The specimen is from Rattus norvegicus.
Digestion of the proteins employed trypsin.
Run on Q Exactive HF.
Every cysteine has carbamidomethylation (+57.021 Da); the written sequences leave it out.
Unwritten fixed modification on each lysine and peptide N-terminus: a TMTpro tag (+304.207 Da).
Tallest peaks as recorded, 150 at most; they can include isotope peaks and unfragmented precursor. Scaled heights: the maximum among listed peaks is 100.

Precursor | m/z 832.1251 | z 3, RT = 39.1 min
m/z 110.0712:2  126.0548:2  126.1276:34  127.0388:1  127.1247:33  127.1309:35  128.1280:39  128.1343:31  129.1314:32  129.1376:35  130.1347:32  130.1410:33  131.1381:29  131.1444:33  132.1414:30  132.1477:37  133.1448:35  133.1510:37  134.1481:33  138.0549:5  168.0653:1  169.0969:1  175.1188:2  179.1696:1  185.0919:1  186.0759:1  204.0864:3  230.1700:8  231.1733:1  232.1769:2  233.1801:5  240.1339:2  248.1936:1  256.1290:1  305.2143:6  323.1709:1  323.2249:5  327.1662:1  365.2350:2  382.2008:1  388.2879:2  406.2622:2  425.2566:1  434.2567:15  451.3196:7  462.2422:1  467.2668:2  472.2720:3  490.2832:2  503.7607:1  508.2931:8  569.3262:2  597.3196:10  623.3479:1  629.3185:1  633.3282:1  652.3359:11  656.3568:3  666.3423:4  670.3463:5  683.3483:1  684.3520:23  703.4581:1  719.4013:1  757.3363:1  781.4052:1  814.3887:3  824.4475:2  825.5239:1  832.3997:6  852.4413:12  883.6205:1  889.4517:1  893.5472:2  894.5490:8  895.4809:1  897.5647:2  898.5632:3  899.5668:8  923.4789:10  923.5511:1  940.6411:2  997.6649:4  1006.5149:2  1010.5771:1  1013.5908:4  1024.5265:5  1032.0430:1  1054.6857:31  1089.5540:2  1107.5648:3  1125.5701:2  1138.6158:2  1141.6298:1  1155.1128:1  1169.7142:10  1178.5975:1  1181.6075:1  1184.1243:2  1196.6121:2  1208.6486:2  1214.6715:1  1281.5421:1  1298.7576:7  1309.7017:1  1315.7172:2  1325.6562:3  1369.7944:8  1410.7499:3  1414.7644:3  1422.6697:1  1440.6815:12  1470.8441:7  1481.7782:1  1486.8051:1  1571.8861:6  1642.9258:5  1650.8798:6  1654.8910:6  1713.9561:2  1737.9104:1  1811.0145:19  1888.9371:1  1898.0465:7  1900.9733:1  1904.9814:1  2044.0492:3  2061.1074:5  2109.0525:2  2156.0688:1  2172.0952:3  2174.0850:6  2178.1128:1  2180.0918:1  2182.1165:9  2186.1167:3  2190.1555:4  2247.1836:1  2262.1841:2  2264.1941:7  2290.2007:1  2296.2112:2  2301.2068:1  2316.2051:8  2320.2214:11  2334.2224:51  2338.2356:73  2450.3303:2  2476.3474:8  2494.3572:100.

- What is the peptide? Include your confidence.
  1. EYSPAATTAEN(deam)GGGKK 99%

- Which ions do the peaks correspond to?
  {"451.32": "y1", "883.62": "y2", "940.64": "y3", "997.66": "y4", "1054.69": "y5", "1169.71": "y6", "1298.76": "y7", "1369.79": "y8", "1470.84": "y9", "1571.89": "y10", "1642.93": "y11", "1713.96": "y12", "1811.01": "y13", "1898.05": "y14", "2061.11": "y15", "434.26": "b1", "597.32": "b2", "684.35": "b3", "781.41": "b4", "852.44": "b5", "923.48": "b6", "1024.53": "b7", "1125.57": "b8", "1196.61": "b9", "1325.66": "b10", "1440.68": "b11", "2044.05": "b15", "666.34": "b3-H2O", "1006.51": "b7-H2O", "1107.56": "b8-H2O", "1178.60": "b9-H2O", "1422.67": "b11-H2O", "406.26": "a1", "569.33": "a2", "656.36": "a3", "824.45": "a5", "895.48": "a6", "2494.36": "p", "240.13": "int. PAA", "256.13": "int. SPA", "327.17": "int. SPAA", "305.21": "intact tag", "126.13": "tag reporter", "127.12": "tag reporter", "127.13": "tag reporter", "128.13": "tag reporter", "128.13": "tag reporter", "129.13": "tag reporter", "129.14": "tag reporter", "130.13": "tag reporter", "130.14": "tag reporter", "131.14": "tag reporter", "131.14": "tag reporter", "132.14": "tag reporter", "132.15": "tag reporter", "133.14": "tag reporter", "133.15": "tag reporter", "134.15": "tag reporter"}